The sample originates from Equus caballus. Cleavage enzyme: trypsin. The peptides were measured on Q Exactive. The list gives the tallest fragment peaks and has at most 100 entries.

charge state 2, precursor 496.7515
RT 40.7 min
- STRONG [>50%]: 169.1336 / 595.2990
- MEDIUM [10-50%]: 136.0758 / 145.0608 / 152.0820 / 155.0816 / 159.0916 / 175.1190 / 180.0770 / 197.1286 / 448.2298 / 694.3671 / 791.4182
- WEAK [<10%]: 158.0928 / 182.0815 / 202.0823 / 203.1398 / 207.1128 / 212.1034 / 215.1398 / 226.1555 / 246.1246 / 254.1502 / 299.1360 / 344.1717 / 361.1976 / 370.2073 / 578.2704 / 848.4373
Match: SGGPVFSWR (almost certain)
PTMs: none | Molecular formula: C46H65N13O12 | Precursor error: +0.9 ppm | Explained intensity: 78% | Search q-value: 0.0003 | Protein match: Inter-alpha-trypsin inhibitor heavy chain H1 (ITIH1, A0A9L0S1S1) | Position in protein: 756-764 | Species: Equus caballus | Neutral mass: 991.488 Da
Fragment ions: y1+ +R (175.1190); y2+ +W (361.1976); y3+ +S (448.2298); y4+ +F (595.2990); y5+ +V (694.3671); y6+ +P (791.4182); y7+ +G (848.4373); b2+ +SG (145.0608); b3+ +G (202.0823); b4+ +P (299.1360); y1-NH3+ (158.0928); y2-NH3+ (344.1717); y4-NH3+ (578.2704); int(GP) (155.0816); int(PV-CO) (169.1336); int(PV) (197.1286); int(GGP) (212.1034); int(GPV) (254.1502); Imm-W (159.0916)